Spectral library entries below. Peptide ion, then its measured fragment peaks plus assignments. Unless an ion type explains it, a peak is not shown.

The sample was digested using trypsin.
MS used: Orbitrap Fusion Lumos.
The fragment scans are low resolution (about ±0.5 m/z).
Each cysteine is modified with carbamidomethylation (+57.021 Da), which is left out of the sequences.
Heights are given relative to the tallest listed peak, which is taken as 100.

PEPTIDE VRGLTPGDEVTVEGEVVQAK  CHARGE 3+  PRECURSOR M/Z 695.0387
328.20 9 y3-H2O+
346.25 11 y3+
399.11 9 b8++
426.25 8 b4+
445.40 14 y4+
463.35 17 b9++
509.51 6 b5-H2O+
527.38 41 b5+
544.44 13 y5+
554.52 29 b11-H2O++
563.56 26 b11++
673.41 10 y6+
677.44 21 b13++
702.33 11 y13++
730.45 57 y7+
796.43 30 b8+
841.55 14 y8-H2O+
859.54 100 y8+
925.52 91 b9+
958.56 45 y9+
1024.61 42 b10+
1059.62 55 y10+
1125.65 28 b11+
1224.77 11 b12+
Conf.: 0.99

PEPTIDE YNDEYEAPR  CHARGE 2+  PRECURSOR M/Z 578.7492
250.20 3 a2+
255.23 2 y2-NH3+
261.07 6 b2-NH3+
272.23 9 y2+
278.14 11 b2+
343.26 18 y3+
376.19 6 b3-NH3+
393.19 10 b3+
454.33 4 y4-H2O+
472.29 29 y4+
494.24 3 a4+
505.22 7 b4-NH3+
522.22 5 b4+
635.35 57 y5+
746.45 7 y6-H2O+
764.42 35 y6+
879.45 100 y7+
975.51 3 y8-H2O+
976.46 14 y8-NH3+
993.47 50 y8+
Conf.: 0.99

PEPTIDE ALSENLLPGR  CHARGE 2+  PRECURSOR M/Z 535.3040
157.13 15 a2+ or y1-H2O+
175.11 4 y1+
185.14 9 b2+
272.17 7 b3+
329.25 52 y3+
383.27 4 b4-H2O+
442.30 44 y4+
497.30 5 b5-H2O+
498.17 9 b5-NH3+
515.30 5 b5+
555.39 20 y5+
611.35 8 b6-NH3+
628.40 8 b6+
652.37 8 y6-NH3+
653.44 4 y6-NH3+ 13C
669.42 47 y6+
741.51 4 b7+
798.48 26 y7+
868.51 8 y8-NH3+
885.53 100 y8+
Conf.: 0.99

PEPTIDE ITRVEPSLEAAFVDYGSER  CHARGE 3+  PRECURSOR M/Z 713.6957
513.32 71 b9++
549.14 57 b10++
599.56 34 b5+
611.34 86 y5+
726.45 62 y6+
783.59 37 b7+
825.48 74 y7+
896.61 33 b8+
972.45 100 y8+
1025.65 39 b9+
1043.58 57 y9+
1114.64 22 y10+
1167.72 58 b11+
Conf.: 0.99

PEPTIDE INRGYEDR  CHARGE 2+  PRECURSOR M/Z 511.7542
158.11 2 y1-NH3+
175.16 27 y1+
228.16 2 b2+
290.19 33 y2+
356.38 2 a3+
384.23 9 b3+
385.05 2 b3+ 13C
398.37 8 y6++
402.20 3 y3-NH3+
419.24 4 y3+
441.26 3 b4+
455.18 9 y7++
582.38 3 y4+
604.37 10 b5+
621.23 3 y5-H2O+
639.33 28 y5+
705.43 11 a6+
716.43 2 b6-NH3+
733.43 65 b6+
778.40 13 y6-NH3+
831.42 4 b7-NH3+
848.42 100 b7+
892.42 33 y7-NH3+
Conf.: 0.99

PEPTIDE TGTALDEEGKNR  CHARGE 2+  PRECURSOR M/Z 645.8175
242.17 7 b3-H2O+
260.13 11 b3+
313.23 20 b4-H2O+
331.13 9 b4+
416.32 8 a5+
426.25 10 b5-H2O+
444.25 9 b5+
474.39 20 y4+
480.95 16 y8++
516.44 37 y9++
531.29 15 a6+
559.33 13 b6+
567.01 42 y10++
595.45 36 y11++
603.35 24 y5+
637.10 56 prec-H2O++
670.42 7 b7-H2O+
714.26 8 y6-H2O+
732.37 35 y6+
829.40 10 y7-H2O+
847.44 100 y7+
960.53 82 y8+
1031.57 42 y9+
1132.60 11 y10+
Conf.: 0.99